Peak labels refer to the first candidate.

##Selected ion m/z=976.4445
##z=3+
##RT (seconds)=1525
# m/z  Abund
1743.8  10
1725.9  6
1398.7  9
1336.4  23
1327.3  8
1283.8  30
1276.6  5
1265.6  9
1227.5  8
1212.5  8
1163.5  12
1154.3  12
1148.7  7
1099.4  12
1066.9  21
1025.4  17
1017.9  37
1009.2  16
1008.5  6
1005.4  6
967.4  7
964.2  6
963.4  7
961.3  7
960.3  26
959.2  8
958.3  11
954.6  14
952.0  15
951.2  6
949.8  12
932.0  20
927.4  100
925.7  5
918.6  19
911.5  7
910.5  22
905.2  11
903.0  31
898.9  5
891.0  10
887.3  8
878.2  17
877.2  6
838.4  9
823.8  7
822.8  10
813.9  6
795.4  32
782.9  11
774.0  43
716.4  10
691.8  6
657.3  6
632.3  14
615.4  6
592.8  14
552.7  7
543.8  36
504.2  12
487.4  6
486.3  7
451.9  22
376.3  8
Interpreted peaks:
y1: 376.3
y2: 504.2
y3: 632.3
y4: 795.4
y5: 910.5
y6: 1025.4
y7: 1154.3
y8: 1283.8
y9: 1398.7
y12: 1743.8
b4++: 451.9
b6++: 592.8
b10++: 822.8
b11++: 887.3
b12++: 952.0
b13++: 1009.2
b14++: 1066.9
b15++: 1148.7
b16++: 1212.5
b17++: 1276.6
y3-NH3: 615.4
y6-NH3: 1008.5
y8-H2O: 1265.6
b6-H3PO4++: 543.8
b9-H3PO4++: 716.4
b10-H3PO4++: 774.0
b10-H2O++: 813.9
b11-H3PO4++: 838.4
b12-H3PO4++: 903.0
b13-H3PO4++: 960.3
b14-H3PO4++: 1017.9
b15-H3PO4++: 1099.4
b16-H3PO4++: 1163.5
b17-H3PO4++: 1227.5
y5 isotope: 911.5
Top hit: [TMT6plex]-K[TMT6plex]SLDS[Phospho]DESEDEEDDYQQK[TMT6plex]
Match confidence: favoured, 75%
Not ruled out: [TMT6plex]-K[TMT6plex]S[Phospho]LDSDESEDEEDDYQQK[TMT6plex], outside chance, 20%
Localization is not certain.
Organism: Homo sapiens | Measured neutral mass: 2926.312 Da

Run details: Organism: Homo sapiens. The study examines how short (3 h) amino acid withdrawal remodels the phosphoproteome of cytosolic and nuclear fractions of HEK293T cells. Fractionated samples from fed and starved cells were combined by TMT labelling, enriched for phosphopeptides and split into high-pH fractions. Conditions of this sample: strain: HEK293T; material: cells; extract: phosphopeptide enrichment (Fe-NTA); fraction: 4. Digestion enzyme: trypsin. Mass spectrometer: Orbitrap Fusion Lumos. Fragmentation method: CID. Fragment tolerance: 0.5 m/z.